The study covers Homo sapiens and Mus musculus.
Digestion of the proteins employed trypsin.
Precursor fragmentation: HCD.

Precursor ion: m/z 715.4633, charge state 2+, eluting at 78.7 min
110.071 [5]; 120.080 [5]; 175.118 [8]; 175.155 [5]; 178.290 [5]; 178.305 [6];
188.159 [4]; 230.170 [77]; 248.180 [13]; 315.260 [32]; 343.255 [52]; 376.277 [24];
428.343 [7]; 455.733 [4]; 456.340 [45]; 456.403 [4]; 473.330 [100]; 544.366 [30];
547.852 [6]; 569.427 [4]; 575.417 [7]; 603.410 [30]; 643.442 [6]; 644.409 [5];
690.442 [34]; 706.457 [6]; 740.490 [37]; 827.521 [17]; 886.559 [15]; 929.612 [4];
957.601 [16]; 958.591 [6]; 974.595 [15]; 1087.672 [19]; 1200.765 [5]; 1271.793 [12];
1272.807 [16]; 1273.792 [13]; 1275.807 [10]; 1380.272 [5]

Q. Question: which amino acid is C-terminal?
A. Lysine, symbol K.

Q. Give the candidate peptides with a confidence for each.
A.
#1 (tmt)-IIFSPVAPK(tmt), 99%

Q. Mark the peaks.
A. 376.277: y1+; 473.330: y2+; 544.366: y3+; 643.442: y4+; 740.490: y5+; 827.521: y6+; 974.595: y7+; 1087.672: y8+; 343.255: b1+; 456.340: b2+; 603.410: b3+; 690.442: b4+; 886.559: b6+; 957.601: b7+; 315.260: a1+; 428.343: a2+; 575.417: a3+; 929.612: a7+; 706.457: precursor-H2O++; 120.080: Imm-F; 230.170: tag ion

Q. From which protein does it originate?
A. UDP-N-acetylglucosamine--peptide N-acetylglucosaminyltransferase 110 kDa subunit (OGT, O15294, Homo sapiens), residues 900 to 908; it is shared, with other genes numbering 1.

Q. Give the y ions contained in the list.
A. y1, y2, y3, y4, y5, y6, y7 and y8.

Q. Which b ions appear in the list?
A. b1, b2, b3, b4, b6 and b7.

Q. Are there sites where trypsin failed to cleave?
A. Zero missed sites.